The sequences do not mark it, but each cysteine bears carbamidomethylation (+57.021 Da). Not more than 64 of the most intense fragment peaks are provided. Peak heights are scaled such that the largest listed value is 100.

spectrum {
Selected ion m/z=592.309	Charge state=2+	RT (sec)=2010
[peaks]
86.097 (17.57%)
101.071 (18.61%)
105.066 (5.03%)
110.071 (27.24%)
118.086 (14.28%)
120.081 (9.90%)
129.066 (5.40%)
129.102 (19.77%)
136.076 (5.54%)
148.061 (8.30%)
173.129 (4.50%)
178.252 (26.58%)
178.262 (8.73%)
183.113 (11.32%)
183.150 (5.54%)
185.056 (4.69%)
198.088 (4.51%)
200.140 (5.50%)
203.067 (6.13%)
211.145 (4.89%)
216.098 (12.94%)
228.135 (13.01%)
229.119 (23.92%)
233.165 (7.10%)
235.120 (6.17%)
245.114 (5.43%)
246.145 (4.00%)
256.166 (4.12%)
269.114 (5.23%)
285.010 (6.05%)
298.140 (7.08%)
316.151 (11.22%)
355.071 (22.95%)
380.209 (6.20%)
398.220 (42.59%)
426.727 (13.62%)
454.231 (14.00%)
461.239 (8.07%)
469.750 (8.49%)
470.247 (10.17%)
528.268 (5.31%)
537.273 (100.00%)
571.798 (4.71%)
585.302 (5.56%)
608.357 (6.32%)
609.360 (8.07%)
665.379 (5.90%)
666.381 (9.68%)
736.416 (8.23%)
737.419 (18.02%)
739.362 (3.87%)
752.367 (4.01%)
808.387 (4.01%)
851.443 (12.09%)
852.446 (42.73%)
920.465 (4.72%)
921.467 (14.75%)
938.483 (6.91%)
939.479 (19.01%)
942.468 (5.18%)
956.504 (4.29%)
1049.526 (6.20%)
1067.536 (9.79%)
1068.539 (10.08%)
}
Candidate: LFHPLGADSQV (99%)
Elemental formula: C54H82N14O16; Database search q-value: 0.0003; Measured neutral mass: 1182.603 Da
Peak identities:
mz,ion
86.097,imm(L/I)
101.071,imm(Q)
110.071,imm(H)
118.086,y1
120.081,imm(F)
228.135,y2-18
229.119,y2-17
233.165,a2
246.145,y2
316.151,y3-17
380.209,b3-18
398.220,b3
454.231,int. PLGAD
608.357,b5
665.379,b6
736.416,b7
851.443,b8
920.465,b9-18
938.483,b9

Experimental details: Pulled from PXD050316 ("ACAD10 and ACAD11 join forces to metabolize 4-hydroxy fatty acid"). organism=Homo sapiens. Sample conditions: material: cell lysate affinity pull-down; extract: anti-HA pull-down. Digested with Glu-C. Mass spectrometer Orbitrap Fusion Lumos, fragmentation HCD.